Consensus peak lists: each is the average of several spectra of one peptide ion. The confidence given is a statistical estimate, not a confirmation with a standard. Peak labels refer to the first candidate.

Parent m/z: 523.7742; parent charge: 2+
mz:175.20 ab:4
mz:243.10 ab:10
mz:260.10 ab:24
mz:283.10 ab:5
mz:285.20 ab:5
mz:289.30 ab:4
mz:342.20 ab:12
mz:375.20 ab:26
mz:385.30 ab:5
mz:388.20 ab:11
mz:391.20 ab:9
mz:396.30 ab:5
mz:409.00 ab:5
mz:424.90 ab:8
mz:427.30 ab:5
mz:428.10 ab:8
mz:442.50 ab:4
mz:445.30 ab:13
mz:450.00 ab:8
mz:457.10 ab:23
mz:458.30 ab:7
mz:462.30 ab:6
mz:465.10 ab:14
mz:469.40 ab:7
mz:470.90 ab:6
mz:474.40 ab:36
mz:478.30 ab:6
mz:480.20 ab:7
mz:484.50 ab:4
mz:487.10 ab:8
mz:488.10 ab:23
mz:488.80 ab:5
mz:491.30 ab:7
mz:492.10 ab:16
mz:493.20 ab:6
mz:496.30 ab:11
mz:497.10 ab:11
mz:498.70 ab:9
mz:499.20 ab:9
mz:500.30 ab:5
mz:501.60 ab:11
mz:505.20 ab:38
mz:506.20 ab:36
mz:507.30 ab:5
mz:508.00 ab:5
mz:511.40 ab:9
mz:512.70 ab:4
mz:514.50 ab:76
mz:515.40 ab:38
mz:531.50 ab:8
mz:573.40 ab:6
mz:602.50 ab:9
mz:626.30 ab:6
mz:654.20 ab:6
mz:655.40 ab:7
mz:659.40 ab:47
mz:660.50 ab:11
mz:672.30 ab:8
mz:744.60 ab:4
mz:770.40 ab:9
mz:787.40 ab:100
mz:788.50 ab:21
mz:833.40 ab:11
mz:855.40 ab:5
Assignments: 787.40 y8, 514.50 prec-H2O^2, 659.40 y7, 474.40 y4 or y9^2, 375.20 y3, 260.10 b2, 788.50 y8 isotope, 445.30 b4, 660.50 y7 isotope, 388.20 b3, 243.10 b2-NH3, 499.20 b5-NH3, 770.40 y8-NH3, 602.50 y6, 428.10 b4-NH3, 672.30 b7, 655.40 b7-NH3, 573.40 b6, 427.30 b4-H2O, 855.40 b9-NH3, 175.20 y1
Best match: VC(cam)QGAGVTVR
Confidence in the match: high, 99%
Other candidates: none
Modifications: carbamidomethylation on C2; Molecular formula: C42H75N15O14S; Intensity explained: 51%; Cleavages seen: 6 of 9; Taxon: Schizosaccharomyces pombe

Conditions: Taxonomy: Schizosaccharomyces pombe. Fragmentation: CID. Fragment m/z values are accurate only to about 0.5.